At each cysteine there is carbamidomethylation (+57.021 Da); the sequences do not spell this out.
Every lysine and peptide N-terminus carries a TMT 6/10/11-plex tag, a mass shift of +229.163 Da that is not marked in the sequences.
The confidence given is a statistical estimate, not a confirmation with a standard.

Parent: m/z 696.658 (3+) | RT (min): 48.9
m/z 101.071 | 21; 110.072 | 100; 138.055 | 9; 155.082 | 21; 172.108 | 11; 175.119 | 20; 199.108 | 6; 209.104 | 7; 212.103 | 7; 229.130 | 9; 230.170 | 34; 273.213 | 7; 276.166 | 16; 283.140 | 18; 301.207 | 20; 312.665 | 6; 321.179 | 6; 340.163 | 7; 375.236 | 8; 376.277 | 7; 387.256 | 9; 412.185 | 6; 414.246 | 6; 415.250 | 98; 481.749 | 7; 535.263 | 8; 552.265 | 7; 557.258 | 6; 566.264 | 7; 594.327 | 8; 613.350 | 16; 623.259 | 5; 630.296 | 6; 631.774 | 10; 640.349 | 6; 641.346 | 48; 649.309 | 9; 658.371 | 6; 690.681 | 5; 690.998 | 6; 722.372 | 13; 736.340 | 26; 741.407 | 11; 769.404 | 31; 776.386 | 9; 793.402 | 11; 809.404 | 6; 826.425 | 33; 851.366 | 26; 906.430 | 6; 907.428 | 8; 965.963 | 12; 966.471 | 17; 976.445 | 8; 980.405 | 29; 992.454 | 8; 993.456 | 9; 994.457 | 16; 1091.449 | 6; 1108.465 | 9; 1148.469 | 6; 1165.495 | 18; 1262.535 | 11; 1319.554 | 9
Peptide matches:
#1 ANPEQGPGQEDSNCVTR	99%
PTMs: only the fixed ones; Theoretical neutral mass: 2086.9541 Da; Matched intensity: 64%; Bonds covered: 15 of 16; Protein match: ferroxidase (CP, A0A3Q1NJB1); Location: 161-177; Order not shown by the fragments: P3-E4
Fragment matches:
m/z 101.071 | 21 <imm. Q>; 110.072 | 100 <unassigned>; 138.055 | 9 <unassigned>; 155.082 | 21 <int(GP)>; 172.108 | 11 <unassigned>; 175.119 | 20 <y1+>; 199.108 | 6 <unassigned>; 209.104 | 7 <unassigned>; 212.103 | 7 <int(NP)>; 229.130 | 9 <unassigned>; 230.170 | 34 <intact tag>; 273.213 | 7 <a1+>; 276.166 | 16 <y2+>; 283.140 | 18 <int(QGP)>; 301.207 | 20 <b1+>; 312.665 | 6 <unassigned>; 321.179 | 6 <unassigned>; 340.163 | 7 <int(QGPG)>; 375.236 | 8 <y3+>; 376.277 | 7 <unassigned>; 387.256 | 9 <a2+>; 412.185 | 6 <int(PEQG)>; 414.246 | 6 <unassigned>; 415.250 | 98 <b2+>; 481.749 | 7 <unassigned>; 535.263 | 8 <y4+>; 552.265 | 7 <unassigned>; 557.258 | 6 <unassigned>; 566.264 | 7 <unassigned>; 594.327 | 8 <unassigned>; 613.350 | 16 <a4+>; 623.259 | 5 <y11-NH3++>; 630.296 | 6 <unassigned>; 631.774 | 10 <y11++>; 640.349 | 6 <unassigned>; 641.346 | 48 <b4+>; 649.309 | 9 <y5+>; 658.371 | 6 <unassigned>; 690.681 | 5 <unassigned>; 690.998 | 6 <unassigned>; 722.372 | 13 <unassigned>; 736.340 | 26 <y6+>; 741.407 | 11 <a5+>; 769.404 | 31 <b5+>; 776.386 | 9 <unassigned>; 793.402 | 11 <unassigned>; 809.404 | 6 <b6-NH3+>; 826.425 | 33 <b6+>; 851.366 | 26 <y7+>; 906.430 | 6 <unassigned>; 907.428 | 8 <unassigned>; 965.963 | 12 <unassigned>; 966.471 | 17 <unassigned>; 976.445 | 8 <unassigned>; 980.405 | 29 <y8+>; 992.454 | 8 <unassigned>; 993.456 | 9 <unassigned>; 994.457 | 16 <unassigned>; 1091.449 | 6 <y9-NH3+>; 1108.465 | 9 <y9+>; 1148.469 | 6 <y10-NH3+>; 1165.495 | 18 <y10+>; 1262.535 | 11 <y11+>; 1319.554 | 9 <y12+>

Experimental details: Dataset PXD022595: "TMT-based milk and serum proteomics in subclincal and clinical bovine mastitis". This one is from Bos taurus. Naturally occurring bovine mastitis was studied by quantifying milk and serum proteome changes in healthy cows, cows with subclinical mastitis and cows with clinical mastitis. Samples from individual cows were TMT sixplex labelled together with a pooled internal standard and analysed by shotgun LC-MS/MS; these runs are the serum sets. Recorded for this sample: material: serum. The peptides come from proteins digested with trypsin. Analysis was carried out on Q Exactive.